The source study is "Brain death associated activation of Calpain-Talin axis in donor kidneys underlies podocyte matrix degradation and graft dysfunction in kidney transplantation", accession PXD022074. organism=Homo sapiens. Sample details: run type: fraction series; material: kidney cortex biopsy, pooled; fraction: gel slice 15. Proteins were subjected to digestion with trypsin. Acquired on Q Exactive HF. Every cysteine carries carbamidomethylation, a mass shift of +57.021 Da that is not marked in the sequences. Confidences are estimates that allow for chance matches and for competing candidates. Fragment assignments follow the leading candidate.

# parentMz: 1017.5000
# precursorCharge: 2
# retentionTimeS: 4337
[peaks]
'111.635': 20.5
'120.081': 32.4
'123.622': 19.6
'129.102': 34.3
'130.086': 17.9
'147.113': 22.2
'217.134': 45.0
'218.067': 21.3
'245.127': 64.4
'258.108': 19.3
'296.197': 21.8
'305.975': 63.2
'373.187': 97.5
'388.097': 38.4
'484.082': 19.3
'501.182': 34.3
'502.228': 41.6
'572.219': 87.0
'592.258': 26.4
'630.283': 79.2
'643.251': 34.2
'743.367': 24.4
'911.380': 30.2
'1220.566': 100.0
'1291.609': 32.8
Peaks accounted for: 120.081: F immonium, 129.102: y1-H2O, 130.086: y1-NH3, 147.113: y1, 217.134: a2, 245.127: b2, 258.108: int QE, 373.187: b3, 502.228: b4, 592.258: y5, 630.283: b5, 743.367: b6, 911.380: y8, 1220.566: y11, 1291.609: y12
Peptide call: (+26)-FAQEQIAPLVSTMDENSK [90%]
Error: +3.9 ppm
Intensity explained: 65%
Backbone bonds with an ion: 9 of 17
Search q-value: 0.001
Protein match: Short/branched chain specific acyl-CoA dehydrogenase, mitochondrial (ACADSB, P45954)
Taxon: Homo sapiens
Precursor neutral mass: 2032.985 Da
Order not fixed by the main ion series: F1-A2, P8-V10, S11-M13, D14-S17